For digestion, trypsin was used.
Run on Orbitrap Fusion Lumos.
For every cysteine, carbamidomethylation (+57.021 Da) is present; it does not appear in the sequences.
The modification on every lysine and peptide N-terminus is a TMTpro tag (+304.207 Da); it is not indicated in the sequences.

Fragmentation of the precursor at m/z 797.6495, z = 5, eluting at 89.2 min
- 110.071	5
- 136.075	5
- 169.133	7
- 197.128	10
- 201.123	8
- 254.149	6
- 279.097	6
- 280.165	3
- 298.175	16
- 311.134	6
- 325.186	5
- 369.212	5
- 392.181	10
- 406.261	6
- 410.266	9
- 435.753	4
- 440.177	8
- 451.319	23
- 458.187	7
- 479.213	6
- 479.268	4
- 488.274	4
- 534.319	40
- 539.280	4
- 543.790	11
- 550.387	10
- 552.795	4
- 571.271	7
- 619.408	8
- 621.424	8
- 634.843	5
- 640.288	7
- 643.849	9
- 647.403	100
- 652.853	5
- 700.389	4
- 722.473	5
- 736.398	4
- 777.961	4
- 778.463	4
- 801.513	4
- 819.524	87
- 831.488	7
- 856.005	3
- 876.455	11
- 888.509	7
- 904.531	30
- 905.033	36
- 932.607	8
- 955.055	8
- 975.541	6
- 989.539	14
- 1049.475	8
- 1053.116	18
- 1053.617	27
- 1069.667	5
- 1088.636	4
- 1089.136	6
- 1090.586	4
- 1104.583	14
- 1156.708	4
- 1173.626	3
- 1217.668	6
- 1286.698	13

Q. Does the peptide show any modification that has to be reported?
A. No, there is none to report.

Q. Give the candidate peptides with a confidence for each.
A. TQLPSGSELSLYDIAPVTPGVAVDLSHIPTAVK
How sure: firm, 99%
Other contenders: none in contention

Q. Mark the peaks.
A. [(110.071, "Imm-H"), (136.075, "Imm-Y"), (169.133, "internal PV-CO"), (197.128, "internal PV"), (201.123, "internal LS"), (254.149, "internal PGV"), (279.097, "internal YD"), (280.165, "internal LPS-H2O"), (298.175, "internal LPS"), (325.186, "internal PGVA"), (369.212, "internal APVT"), (392.181, "internal LYD"), (406.261, "b1"), (410.266, "y5^2"), (451.319, "y1"), (458.187, "internal PSGSE"), (479.213, "internal SLYD"), (534.319, "b2"), (539.280, "internal PGVAVD"), (550.387, "y2"), (571.271, "internal PSGSEL"), (619.408, "a3"), (621.424, "y3"), (647.403, "b3"), (722.473, "y4"), (777.961, "y12^2"), (778.463, "y12^2 M+1"), (801.513, "y5-H2O"), (819.524, "y5"), (831.488, "b5"), (856.005, "y14^2"), (888.509, "b6"), (904.531, "y15^2"), (905.033, "y15^2 M+1"), (932.607, "y6"), (955.055, "y16^2"), (975.541, "b7"), (1053.116, "y18^2"), (1053.617, "y18^2 M+1"), (1069.667, "y7"), (1088.636, "y19^2"), (1089.136, "y19^2 M+1"), (1104.583, "b8"), (1156.708, "y8"), (1217.668, "b9"), (1286.698, "b10-H2O")]

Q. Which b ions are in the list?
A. b1, b2, b3, b5, b6, b7, b8 and b9.